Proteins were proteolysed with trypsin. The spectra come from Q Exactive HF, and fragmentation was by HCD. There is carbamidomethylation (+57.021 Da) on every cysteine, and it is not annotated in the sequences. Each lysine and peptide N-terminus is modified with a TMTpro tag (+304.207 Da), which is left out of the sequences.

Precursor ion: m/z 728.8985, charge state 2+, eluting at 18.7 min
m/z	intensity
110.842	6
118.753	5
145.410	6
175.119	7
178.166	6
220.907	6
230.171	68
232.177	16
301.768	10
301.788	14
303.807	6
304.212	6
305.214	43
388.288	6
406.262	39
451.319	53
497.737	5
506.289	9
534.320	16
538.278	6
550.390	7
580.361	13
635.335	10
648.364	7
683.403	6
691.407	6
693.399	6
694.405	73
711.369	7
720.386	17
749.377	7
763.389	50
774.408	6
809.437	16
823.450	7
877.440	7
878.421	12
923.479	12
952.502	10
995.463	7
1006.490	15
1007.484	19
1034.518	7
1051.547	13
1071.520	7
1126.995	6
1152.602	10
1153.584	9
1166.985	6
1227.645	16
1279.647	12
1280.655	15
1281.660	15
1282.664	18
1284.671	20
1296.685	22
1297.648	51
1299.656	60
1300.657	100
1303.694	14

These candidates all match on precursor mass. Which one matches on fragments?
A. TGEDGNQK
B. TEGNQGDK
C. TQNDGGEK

Answer: C
Ion matches (b and y): 5 for A, 4 for B and 12 for C.

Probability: 0.99
Peak assignments:
* 305.214 = intact tag
* 406.262 = b1
* 451.319 = y1
* 534.320 = b2
* 580.361 = y2
* 648.364 = b3
* 694.405 = y4
* 720.386 = parent-NH3 2+
* 763.389 = b4
* 809.437 = y5
* 877.440 = b6
* 923.479 = y6
* 1006.490 = b7
* 1034.518 = y7-NH3
* 1051.547 = y7